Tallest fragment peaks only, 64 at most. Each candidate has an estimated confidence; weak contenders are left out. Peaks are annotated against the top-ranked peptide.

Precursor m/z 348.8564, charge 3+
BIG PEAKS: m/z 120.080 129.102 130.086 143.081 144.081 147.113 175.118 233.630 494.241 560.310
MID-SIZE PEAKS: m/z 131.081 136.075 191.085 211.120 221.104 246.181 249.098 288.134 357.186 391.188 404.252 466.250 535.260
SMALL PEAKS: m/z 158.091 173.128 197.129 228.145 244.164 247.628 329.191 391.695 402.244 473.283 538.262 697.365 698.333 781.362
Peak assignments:
  120.080 imm F
  129.102 y1-H2O
  130.086 y1-NH3
  147.113 y1
  211.120 b2-NH3
  228.145 b2
  246.181 y2
  247.628 b4(2+)
  329.191 a3
  357.186 b3
  391.188 b7-H2O(2+)
  404.252 y4
  466.250 a4
  494.241 b4
  698.333 b6
  781.362 b7-H2O
Sequences that fit:
#1 AREHFGTVK	0.99
PTMs: none; Monoisotopic mass: 1043.5512 Da; Precursor mass error: -3.7 ppm; Backbone bonds with an ion: 7 of 8; Observed mass: 1043.547 Da; Residues the ladder does not order: A1-R2

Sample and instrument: The biological material was derived from Rattus norvegicus. Cleaved with trypsin. These spectra were measured on Q Exactive.